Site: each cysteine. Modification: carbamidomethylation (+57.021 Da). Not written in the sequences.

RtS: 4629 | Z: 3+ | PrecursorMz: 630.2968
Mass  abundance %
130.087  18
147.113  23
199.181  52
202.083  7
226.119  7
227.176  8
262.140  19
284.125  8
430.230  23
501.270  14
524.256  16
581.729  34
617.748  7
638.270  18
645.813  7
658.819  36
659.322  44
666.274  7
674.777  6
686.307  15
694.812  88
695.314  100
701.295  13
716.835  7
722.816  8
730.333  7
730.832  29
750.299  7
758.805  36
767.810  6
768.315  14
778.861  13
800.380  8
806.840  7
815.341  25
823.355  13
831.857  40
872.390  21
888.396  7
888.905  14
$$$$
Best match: LLSNLFANYAGADAPADK + a calcium ion in place of two protons (+37.947 Da) (site open)
Confidence: 0.40
Measured neutral mass: 1887.869 Da
Annotation:
130.09,y1-NH3
147.11,y1
199.18,a2
227.18,b2
262.14,y2
284.13,internal-PAD
430.23,y4
501.27,y5
674.78,y13++
831.86,y16++
888.40,y17++
888.91,y17++ isotope

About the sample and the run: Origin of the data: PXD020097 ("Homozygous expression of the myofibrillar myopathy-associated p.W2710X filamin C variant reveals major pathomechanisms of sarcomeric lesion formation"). Sampled organism(s): Mus musculus. Laser microdissection of type I and II soleus fiber sarcoplasm; formic acid lysis, reduction/alkylation, tryptic digestion; ~200 ng peptides on UltiMate 3000 nano LC coupled to Q Exactive, label-free DDA; Mascot search, spectral counting. Experimental condition: material: soleus muscle fiber sarcoplasm, laser-microdissected; extract: tryptic digest. Proteins were proteolysed with trypsin. Analysis was carried out on Q Exactive.